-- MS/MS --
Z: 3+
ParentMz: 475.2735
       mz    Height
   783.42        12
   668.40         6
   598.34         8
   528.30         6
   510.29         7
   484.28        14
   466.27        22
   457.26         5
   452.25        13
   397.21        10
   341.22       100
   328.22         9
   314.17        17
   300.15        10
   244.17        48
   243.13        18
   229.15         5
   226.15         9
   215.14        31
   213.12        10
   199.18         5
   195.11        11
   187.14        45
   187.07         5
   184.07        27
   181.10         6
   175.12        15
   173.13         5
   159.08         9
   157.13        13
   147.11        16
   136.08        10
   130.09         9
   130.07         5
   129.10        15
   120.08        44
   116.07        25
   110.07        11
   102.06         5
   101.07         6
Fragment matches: [(147.11, "y_1 +K"), (244.17, "y_2 +P"), (341.22, "y_3 +P"), (484.28, "y_4 +E[+14.0157]"), (668.40, "y_6 +AI"), (783.42, "y_7 +D"), (215.14, "b_2 +TL"), (328.22, "b_3 +L"), (457.26, "b_4 +E"), (528.30, "b_5 +A"), (129.10, "y_1-H2O"), (130.09, "y_1-NH3"), (226.15, "y_2-H2O"), (466.27, "y_4-H2O"), (510.29, "b_5-H2O"), (187.14, "a_2"), (159.08, "int(DA-CO)"), (187.07, "int(DA)"), (195.11, "int(PP)"), (243.13, "int(LE)"), (300.15, "int(AID)"), (314.17, "int(LEA)"), (102.06, "immonium E")]
Possible identities: {"TLLEAIDAIE[+14.0157]PPK": "90%"}
PTMs: methylation on E10
Chemical formula: C65H110N14O21
Monoisotopic mass: 1422.7970 Da
Error: +1.2 ppm
Share of listed intensity explained: 66%
Bonds covered: 10 of 12
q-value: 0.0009
Organism: Neurospora crassa
Measured neutral mass: 1422.799 Da
Residues the ladder does not order: T1-L2, A8-I9

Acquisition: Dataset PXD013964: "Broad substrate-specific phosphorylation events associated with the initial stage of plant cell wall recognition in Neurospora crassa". Organism: Neurospora crassa. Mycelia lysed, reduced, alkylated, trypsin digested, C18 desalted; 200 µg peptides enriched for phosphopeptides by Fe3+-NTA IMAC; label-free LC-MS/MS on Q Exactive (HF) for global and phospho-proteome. Experimental condition: strain: FGSC 2489; genotype: wild type; medium: Vogel's salts, pre-grown on 2% sucrose; treatment: D-galacturonic acid + L-rhamnose; dose: 1 mM each; time: 2 minute. Proteins were digested with trypsin.